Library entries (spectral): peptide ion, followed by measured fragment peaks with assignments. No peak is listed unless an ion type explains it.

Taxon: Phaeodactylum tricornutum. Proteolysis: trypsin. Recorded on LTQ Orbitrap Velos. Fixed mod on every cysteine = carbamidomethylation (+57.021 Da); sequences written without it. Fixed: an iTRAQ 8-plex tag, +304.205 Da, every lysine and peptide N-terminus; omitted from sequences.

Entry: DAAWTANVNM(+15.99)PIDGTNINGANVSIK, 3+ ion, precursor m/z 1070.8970
{262.085, 271} "int(NM(+15.99))"
{305.210, 133} "intact tag"
{326.171, 205} "int(PID)"
{420.237, 371} "b1"
{451.315, 998} "y1"
{491.275, 241} "b2"
{562.309, 703} "b3"
{564.399, 389} "y2"
{598.280, 153} "int(PIDGTN)"
{651.432, 999} "y3"
{748.392, 738} "b4"
{750.494, 284} "y4"
{849.438, 428} "b5"
{864.540, 492} "y5"
{900.495, 155} "y15-NH3++"
{909.007, 146} "y15++"
{920.474, 631} "b6"
{935.571, 154} "y6"
{992.602, 538} "y7"
{1034.515, 793} "b7"
{1106.640, 762} "y8"
{1133.585, 555} "b8"
{1219.740, 250} "y9"
{1247.630, 570} "b9"
{1333.778, 188} "y10"
{1394.666, 765} "b10"
{1491.838, 278} "y12"
{1606.853, 247} "y13"
Match confidence: confident